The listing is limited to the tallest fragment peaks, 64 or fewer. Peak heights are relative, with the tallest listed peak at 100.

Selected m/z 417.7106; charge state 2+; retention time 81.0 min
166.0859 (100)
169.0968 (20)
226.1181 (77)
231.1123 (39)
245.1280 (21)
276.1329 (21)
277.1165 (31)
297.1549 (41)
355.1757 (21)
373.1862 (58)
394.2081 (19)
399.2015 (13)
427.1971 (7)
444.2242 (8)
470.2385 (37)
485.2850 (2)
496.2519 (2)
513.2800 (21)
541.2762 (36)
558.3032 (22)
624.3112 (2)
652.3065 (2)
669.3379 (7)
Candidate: FPQPAQF
Reliability: very strong
Monoisotopic mass: 833.4072 Da
Precursor mass error: -0.6 ppm
Intensity explained: 86%
Source protein: Saxitoxin and tetrodotoxin-binding protein 1 (LOC106611802, A0A1S3SU51)
Position in protein: 183-189
Peptide ends: one end was not made by the enzyme
Stretches of unproven order: F1-P2
Explained peaks:
* 166.09 = y1+
* 169.10 = int. PA
* 226.12 = int. PQ
* 245.13 = b2+
* 276.13 = y2-H2O+
* 277.12 = y2-NH3+
* 297.15 = int. QPA
* 355.18 = b3-H2O+
* 373.19 = b3+
* 394.21 = int. PQPA
* 444.22 = y4-H2O+
* 470.24 = b4+
* 513.28 = a5+
* 541.28 = b5+
* 652.31 = b6-NH3+
* 669.34 = b6+

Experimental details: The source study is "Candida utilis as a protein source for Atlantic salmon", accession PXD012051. The sample was prepared from Salmo salar. Sample details: material: blood plasma. The peptides come from proteins digested with trypsin. Which instrument? Q Exactive.